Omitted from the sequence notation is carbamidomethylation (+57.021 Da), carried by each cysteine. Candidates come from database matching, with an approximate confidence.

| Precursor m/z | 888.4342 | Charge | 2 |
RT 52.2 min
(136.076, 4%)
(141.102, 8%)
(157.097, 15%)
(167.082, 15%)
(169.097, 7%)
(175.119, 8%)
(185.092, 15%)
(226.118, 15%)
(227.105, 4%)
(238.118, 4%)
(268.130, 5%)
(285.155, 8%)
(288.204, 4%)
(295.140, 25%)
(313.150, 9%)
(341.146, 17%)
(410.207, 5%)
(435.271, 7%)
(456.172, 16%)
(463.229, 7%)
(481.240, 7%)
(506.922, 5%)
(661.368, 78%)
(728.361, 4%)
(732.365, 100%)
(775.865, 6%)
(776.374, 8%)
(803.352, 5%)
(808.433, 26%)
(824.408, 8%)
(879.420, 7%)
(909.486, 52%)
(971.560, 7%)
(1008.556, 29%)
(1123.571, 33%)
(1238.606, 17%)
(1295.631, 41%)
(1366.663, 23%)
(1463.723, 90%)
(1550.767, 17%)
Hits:
1. AGPSPAGDDVTFPEFLR, probability 99%
From protein: Carbohydrate sulfotransferase 14 (CHST14, Q8NCH0); Protein positions: 249-265; Organism: Homo sapiens; Observed mass: 1774.854 Da; Order not fixed by the main ion series: A1-G2, P13-E14
Annotated peaks:
internal-PA-CO	141.10
internal-PS-CO	157.10
internal-PS-H2O	167.08
internal-PA	169.10
y1+	175.12
internal-PS	185.09
b3+	226.12
internal-PE	227.11
a4+	285.16
y2+	288.20
b4-H2O+	295.14
b4+	313.15
internal-PAGD	341.15
b5+	410.21
y3+	435.27
internal-PAGDD	456.17
b6-H2O+	463.23
b6+	481.24
y5+	661.37
y13++	732.37
y14++	775.87
y14++ isotope	776.37
y6+	808.43
y15++	824.41
parent-H2O++	879.42
y7+	909.49
y8+	1008.56
y9+	1123.57
y10+	1238.61
y11+	1295.63
y12+	1366.66
y13+	1463.72
y14+	1550.77

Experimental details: Biological source: Homo sapiens. Spectra were acquired by HCD fragmentation.